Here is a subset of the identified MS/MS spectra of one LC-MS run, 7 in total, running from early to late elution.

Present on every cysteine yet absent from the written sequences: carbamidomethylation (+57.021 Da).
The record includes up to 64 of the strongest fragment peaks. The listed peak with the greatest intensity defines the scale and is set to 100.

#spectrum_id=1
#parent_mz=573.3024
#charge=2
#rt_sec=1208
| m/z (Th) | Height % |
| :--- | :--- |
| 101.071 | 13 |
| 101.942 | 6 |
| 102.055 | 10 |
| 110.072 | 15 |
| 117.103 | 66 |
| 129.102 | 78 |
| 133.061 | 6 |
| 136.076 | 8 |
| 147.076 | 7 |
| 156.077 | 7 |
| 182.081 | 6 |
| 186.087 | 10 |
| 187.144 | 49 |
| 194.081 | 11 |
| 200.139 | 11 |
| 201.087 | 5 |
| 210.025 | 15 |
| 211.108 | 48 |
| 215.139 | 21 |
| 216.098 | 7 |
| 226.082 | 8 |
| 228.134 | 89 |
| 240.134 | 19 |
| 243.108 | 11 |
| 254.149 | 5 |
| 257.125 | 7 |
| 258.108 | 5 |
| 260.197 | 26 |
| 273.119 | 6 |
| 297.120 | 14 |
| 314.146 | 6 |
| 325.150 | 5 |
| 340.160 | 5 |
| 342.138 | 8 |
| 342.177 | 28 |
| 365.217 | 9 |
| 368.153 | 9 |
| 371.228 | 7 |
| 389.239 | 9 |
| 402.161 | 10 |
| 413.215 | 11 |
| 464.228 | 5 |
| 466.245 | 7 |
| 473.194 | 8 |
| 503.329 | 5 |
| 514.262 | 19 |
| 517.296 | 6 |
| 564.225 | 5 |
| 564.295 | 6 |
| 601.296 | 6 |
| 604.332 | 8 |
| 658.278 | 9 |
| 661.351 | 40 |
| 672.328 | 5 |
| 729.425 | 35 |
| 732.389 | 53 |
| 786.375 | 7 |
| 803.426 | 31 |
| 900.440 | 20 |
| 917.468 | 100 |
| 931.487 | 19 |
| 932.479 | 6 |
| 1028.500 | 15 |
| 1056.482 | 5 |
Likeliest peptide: VQNAAGSQEKL isolated at M+1
Est. probability: 0.99
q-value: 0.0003
Protein match: Talin-1 (TLN1, Q9Y490)
Species: Homo sapiens
Ion assignments: y9 = 917.468 | b2 = 228.134 | y7 = 732.389 | b2-17 = 211.108 | y6 = 661.351 | y8 = 803.426 | b3 = 342.177 | y2 = 260.197 | y9-17 = 900.440 | y10-18^2 = 514.262 | y10-17 = 1028.500 | immonium Q = 101.071 | QN internal = 243.108 | b4 = 413.215 | a2 = 200.139 | immonium E = 102.055 | NA internal = 186.087 | GSQE internal = 402.161 | y3 = 389.239 | y5 = 604.332 | SQ internal = 216.098 | b5-18 = 466.245 | NAA internal = 257.125 | y3-18 = 371.228 | QNA internal = 314.146 | y4 = 517.296 | GSQ internal = 273.119 | b3-17 = 325.150 | QE internal = 258.108

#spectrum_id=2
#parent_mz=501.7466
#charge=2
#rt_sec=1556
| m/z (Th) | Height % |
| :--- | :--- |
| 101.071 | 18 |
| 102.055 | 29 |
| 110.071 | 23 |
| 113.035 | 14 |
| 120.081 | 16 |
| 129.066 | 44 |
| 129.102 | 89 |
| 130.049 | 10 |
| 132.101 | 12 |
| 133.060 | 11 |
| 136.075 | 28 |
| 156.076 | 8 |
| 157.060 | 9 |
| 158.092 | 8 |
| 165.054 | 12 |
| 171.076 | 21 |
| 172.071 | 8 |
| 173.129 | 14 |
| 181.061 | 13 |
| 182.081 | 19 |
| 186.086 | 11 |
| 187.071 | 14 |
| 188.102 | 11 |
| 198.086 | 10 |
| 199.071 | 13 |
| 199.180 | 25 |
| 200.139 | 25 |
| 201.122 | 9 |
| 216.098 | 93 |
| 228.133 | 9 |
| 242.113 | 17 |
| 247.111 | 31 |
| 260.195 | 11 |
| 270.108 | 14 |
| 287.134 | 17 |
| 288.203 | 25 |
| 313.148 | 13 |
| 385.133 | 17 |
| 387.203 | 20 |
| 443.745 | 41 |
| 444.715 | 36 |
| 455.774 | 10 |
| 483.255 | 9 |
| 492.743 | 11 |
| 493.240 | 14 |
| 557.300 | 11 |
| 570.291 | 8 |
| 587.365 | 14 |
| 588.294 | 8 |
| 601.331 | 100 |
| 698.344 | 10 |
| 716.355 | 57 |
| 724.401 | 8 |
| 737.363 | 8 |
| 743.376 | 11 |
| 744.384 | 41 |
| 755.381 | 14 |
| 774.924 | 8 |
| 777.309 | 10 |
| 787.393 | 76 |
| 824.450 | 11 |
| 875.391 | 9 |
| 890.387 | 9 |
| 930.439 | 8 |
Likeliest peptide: TNAN[Deamidated]TPDRL
Est. probability: 0.99
Precursor error: +0.9 ppm
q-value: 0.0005
Protein match: Chymotrypsinogen A (P00766)
Species: Bos taurus
Ion assignments: y5 = 601.331 | b2 = 216.098 | y7 = 787.393 | y6 = 716.355 | y2 = 288.203 | b4-17 = 385.133 | b3 = 287.134 | b3-17 = 270.108 | b2-17 = 199.071 | y1 = 132.101 | a2 = 188.102 | precursor-18^2 = 492.743 | y6-18 = 698.344 | b2-18 = 198.086 | y4-17 = 483.255

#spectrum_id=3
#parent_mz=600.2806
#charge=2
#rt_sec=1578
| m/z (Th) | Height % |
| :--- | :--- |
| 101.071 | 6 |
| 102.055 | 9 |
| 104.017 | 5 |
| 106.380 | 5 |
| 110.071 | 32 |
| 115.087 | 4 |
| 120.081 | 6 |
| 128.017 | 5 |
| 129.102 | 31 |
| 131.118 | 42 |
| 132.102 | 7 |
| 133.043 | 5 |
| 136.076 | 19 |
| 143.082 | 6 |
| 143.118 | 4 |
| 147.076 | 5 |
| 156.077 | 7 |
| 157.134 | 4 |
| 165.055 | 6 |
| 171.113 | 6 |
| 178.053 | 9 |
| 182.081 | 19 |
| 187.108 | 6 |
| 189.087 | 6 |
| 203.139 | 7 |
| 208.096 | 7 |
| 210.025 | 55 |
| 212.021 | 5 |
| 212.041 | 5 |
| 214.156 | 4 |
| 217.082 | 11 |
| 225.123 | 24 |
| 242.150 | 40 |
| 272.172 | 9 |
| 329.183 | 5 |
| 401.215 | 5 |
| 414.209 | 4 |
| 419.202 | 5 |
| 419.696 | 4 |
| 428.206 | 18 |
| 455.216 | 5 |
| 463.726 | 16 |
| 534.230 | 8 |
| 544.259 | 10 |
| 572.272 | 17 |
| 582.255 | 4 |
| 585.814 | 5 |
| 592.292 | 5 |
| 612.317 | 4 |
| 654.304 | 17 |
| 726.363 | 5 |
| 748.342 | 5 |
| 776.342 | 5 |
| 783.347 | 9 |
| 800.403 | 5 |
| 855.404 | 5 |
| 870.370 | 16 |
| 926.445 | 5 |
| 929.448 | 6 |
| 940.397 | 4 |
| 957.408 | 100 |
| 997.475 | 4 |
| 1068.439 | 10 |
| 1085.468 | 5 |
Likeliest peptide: LQSSEGRCVY isolated at M+1
Est. probability: 0.99
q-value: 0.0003
Protein match: U5 small nuclear ribonucleoprotein 200 kDa helicase (SNRNP200, O75643)
Species: Homo sapiens
Ion assignments: y8 = 957.408 | b2 = 242.150 | b2-17 = 225.123 | immonium Y = 136.076 | y1 = 182.081 | y5 = 654.304 | y7 = 870.370 | y9-17 = 1068.439 | y6 = 783.347 | immonium E = 102.055 | y9-18^2 = 534.230 | immonium Q = 101.071 | b3 = 329.183 | immonium C(cam) = 133.043 | y9 = 1085.468 | a2 = 214.156

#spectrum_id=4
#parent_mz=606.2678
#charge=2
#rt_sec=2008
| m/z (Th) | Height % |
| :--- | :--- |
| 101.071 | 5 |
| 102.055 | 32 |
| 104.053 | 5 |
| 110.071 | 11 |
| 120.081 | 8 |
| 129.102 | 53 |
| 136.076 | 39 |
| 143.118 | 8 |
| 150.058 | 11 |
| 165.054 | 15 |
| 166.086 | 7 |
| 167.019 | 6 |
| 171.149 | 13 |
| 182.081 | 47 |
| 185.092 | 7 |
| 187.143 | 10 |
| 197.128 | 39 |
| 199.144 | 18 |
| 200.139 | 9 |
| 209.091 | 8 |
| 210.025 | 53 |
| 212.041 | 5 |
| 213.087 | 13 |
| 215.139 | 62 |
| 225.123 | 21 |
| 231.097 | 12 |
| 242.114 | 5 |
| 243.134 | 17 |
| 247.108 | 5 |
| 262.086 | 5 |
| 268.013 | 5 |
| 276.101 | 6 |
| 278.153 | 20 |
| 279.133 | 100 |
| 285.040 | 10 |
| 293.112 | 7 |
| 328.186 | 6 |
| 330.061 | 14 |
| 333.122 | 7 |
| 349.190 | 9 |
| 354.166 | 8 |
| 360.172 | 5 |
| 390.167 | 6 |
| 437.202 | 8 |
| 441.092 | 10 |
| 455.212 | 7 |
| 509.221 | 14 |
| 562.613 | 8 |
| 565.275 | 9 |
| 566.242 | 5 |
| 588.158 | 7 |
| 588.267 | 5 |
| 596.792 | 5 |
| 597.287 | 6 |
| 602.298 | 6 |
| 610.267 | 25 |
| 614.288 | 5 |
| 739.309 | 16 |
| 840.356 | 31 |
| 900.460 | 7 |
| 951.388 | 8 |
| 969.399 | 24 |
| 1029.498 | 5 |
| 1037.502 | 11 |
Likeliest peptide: ELETETCAKM
Est. probability: 0.99
Precursor error: +0.1 ppm
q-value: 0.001
Protein match: SURP and G-patch domain-containing protein 2 (SUGP2, Q8IX01)
Species: Homo sapiens
Termini: one end was not made by the enzyme
Ion assignments: a2 = 215.139 | a1 = 102.055 | y7 = 840.356 | y5 = 610.267 | y8 = 969.399 | b2-18 = 225.123 | y2 = 278.153 | b2 = 243.134 | y6 = 739.309 | y4 = 509.221 | y1 = 150.058 | y3 = 349.190 | y8-18 = 951.388 | b3-18 = 354.166 | b4-18 = 455.212 | TCA internal = 333.122 | immonium M = 104.053

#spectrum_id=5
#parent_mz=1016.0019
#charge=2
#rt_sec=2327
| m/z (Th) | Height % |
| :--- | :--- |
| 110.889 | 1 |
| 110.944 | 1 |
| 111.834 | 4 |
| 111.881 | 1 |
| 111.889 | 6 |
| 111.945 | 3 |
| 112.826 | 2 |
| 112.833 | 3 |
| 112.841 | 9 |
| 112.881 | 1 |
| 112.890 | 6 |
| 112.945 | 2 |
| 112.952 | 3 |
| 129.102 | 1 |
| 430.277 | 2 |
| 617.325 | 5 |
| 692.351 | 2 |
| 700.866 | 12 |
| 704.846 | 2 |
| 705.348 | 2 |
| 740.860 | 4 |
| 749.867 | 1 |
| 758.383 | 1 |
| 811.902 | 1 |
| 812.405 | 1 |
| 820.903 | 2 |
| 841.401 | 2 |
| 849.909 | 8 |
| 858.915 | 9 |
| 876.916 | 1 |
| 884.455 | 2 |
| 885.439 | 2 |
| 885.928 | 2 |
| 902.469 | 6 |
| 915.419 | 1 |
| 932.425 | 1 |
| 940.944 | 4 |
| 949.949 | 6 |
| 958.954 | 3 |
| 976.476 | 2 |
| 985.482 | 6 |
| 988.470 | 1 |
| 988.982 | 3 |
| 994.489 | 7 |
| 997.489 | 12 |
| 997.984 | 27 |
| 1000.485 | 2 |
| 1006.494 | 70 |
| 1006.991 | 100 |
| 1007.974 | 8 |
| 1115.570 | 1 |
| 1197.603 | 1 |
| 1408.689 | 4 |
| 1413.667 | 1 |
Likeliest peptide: VVDSNDRERVNEAREEL isolated at M+1
Est. probability: 0.99
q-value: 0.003
Ion assignments: precursor-17^2 = 1006.991 | precursor-18^2 = 1006.494 | y11^2 = 700.866 | y14^2 = 858.915 | y14-18^2 = 849.909 | b16^2 = 949.949 | y5 = 617.325 | b16-18^2 = 940.944 | b15^2 = 885.439 | y11-17^2 = 692.351 | b14^2 = 820.903 | b15-17^2 = 876.916 | b14-17^2 = 812.405 | y12-17^2 = 749.867 | y9 = 1115.570 | b14-18^2 = 811.902 | b12 = 1413.667 | y12^2 = 758.383 | b8 = 915.419

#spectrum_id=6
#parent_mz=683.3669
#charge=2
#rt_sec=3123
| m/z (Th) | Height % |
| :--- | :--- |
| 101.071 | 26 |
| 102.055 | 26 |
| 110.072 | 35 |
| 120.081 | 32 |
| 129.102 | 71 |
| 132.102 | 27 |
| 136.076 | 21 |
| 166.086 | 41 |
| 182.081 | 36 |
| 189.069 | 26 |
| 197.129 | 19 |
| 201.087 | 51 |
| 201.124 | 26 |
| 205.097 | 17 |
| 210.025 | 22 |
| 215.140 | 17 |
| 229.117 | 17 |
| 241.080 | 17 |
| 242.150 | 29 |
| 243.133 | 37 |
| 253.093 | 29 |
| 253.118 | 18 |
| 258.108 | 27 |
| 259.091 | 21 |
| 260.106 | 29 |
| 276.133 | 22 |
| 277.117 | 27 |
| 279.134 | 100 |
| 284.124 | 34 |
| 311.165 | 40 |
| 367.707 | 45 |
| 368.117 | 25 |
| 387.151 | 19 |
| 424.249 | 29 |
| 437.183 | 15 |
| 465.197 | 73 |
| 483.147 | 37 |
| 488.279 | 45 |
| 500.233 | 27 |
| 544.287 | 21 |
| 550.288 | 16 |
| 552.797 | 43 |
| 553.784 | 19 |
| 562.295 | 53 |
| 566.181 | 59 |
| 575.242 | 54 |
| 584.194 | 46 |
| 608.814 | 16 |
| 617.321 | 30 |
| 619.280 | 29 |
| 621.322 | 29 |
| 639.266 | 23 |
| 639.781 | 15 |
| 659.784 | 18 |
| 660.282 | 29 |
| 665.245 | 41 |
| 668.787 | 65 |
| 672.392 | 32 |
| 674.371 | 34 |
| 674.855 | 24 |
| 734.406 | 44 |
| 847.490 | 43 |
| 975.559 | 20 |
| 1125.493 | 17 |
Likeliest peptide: QRQHALLQEEL isolated at M+1
Est. probability: 0.99
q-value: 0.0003
Protein match: Rho guanine nucleotide exchange factor 2 (ARHGEF2, Q92974)
Species: Homo sapiens
Ion assignments: b6^2 = 367.707 | b8^2 = 488.279 | b6 = 734.406 | b7 = 847.490 | b9^2 = 552.797 | b5^2 = 311.165 | y2-18 = 243.133 | immonium H = 110.072 | b10^2 = 617.321 | b7^2 = 424.249 | b5 = 621.322 | y4-18 = 500.233 | y1 = 132.102 | a1 = 101.071 | immonium E = 102.055 | b9-17^2 = 544.287 | QEE internal = 387.151 | b4 = 550.288 | b10-17^2 = 608.814

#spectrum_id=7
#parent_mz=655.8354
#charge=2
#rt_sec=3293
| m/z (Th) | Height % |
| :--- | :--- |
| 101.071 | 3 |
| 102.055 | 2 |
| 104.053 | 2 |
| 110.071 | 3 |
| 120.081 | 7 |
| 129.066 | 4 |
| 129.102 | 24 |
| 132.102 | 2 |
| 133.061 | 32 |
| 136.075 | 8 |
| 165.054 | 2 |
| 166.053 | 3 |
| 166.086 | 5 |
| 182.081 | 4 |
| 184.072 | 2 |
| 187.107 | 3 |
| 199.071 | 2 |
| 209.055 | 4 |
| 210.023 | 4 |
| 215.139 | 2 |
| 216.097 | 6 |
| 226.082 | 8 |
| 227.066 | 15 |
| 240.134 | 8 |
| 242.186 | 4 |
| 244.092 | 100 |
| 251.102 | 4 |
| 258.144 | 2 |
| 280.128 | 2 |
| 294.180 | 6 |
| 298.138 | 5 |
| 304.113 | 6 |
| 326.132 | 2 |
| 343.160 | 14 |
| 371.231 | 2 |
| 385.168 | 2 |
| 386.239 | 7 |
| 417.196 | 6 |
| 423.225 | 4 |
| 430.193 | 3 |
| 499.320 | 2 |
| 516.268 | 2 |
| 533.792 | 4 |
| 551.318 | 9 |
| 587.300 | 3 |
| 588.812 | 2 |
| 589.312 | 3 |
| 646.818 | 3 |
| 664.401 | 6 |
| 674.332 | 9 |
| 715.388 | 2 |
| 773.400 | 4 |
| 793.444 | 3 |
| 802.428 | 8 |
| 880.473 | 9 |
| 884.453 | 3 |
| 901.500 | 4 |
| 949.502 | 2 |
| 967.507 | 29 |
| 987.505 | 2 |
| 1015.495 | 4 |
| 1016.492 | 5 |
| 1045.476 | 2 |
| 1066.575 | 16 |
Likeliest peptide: DQVSSEIKEKF isolated at M+1
Est. probability: 0.99
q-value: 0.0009
Protein match: Very-long-chain 3-oxoacyl-CoA reductase (HSD17B12, Q53GQ0)
Species: Homo sapiens
Ion assignments: b2 = 244.092 | y8 = 967.507 | y9 = 1066.575 | b2-17 = 227.066 | b3 = 343.160 | y4 = 551.318 | y7 = 880.473 | KE-18 internal = 240.134 | b2-18 = 226.082 | immonium F = 120.081 | KEK internal = 386.239 | SSE internal = 304.113 | y2 = 294.180 | y5 = 664.401 | SSEI internal = 417.196 | a2 = 216.097 | y1 = 166.086 | b9 = 1016.492 | IK internal = 242.186 | y9^2 = 533.792 | y3 = 423.225 | precursor-17^2 = 646.818 | VS internal = 187.107 | y10-17^2 = 589.312 | y6 = 793.444 | immonium Q = 101.071 | b4 = 430.193 | y8-18 = 949.502 | y10-18^2 = 588.812 | IKEK internal = 499.320 | KE internal = 258.144 | b3-17 = 326.132 | EIK internal = 371.231 | immonium E = 102.055

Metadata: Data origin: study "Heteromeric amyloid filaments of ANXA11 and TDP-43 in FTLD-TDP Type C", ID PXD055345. The sample analysed here came from Homo sapiens. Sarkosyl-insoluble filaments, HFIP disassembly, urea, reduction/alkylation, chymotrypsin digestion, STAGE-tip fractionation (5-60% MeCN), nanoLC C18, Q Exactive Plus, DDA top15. Conditions of this sample: material: prefrontal cortex, sarkosyl-insoluble filament extract; clinical group: FTLD-TDP type C; extract: sarkosyl-insoluble, chymotrypsin digest; fraction: 1. Proteolysis: chymotrypsin. Instrument used: Q Exactive Plus. Fragmentation used: HCD.